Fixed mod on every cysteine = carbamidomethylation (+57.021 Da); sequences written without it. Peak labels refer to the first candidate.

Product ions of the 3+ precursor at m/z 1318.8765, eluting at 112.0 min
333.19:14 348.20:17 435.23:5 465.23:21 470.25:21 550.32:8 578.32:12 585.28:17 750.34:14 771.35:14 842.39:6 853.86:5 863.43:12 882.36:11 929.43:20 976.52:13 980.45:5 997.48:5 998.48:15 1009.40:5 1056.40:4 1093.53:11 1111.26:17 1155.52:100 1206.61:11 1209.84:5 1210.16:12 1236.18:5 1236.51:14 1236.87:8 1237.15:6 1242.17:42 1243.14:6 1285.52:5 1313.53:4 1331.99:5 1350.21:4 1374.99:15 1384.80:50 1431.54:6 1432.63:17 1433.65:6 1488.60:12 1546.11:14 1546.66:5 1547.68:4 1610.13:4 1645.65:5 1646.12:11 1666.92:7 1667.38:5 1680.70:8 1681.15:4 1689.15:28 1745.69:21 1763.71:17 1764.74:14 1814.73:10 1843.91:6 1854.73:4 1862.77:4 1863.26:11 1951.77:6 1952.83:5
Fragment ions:
333.19	y2
470.25	y3
585.28	y4
771.35	y5
842.39	y6
929.43	y7
1155.52	y9
1432.63	y12
1546.66	y13
853.86	y14^2+
1763.71	y15
882.36	y15^2+
1951.77	y17
1056.40	y18^2+
1374.99	y23^2+
1431.54	y24^2+
1610.13	y27^2+
1645.65	y28^2+
1689.15	y29^2+
1745.69	y30^2+
1862.77	y32^2+
1242.17	y32^3+
465.23	b4
578.32	b5
980.45	b9
1093.53	b10
1206.61	b11
348.20	int. PHI
435.23	int. PHIS
1863.26	y32^2+ isotope
Candidate sequences:
- VMPHISAEDLLSCCETCGMGCNGGYPESAWDHWK	0.99
Molecular formula: C166H244N46O55S6
Monoisotopic mass: 3953.6034 Da
Precursor error: +1.1 ppm
Matched intensity: 60%
Backbone bonds with an ion: 21 of 33
Residues whose order the peaks leave open: V1-M2, P3-H4, E8-D9, S12-T16, G18-M19, G23-Y25, P26-E27, W33-K34

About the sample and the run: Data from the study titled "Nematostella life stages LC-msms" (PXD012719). Source species: Nematostella vectensis. Proteins were subjected to digestion with trypsin. Acquired on Q Exactive with HCD.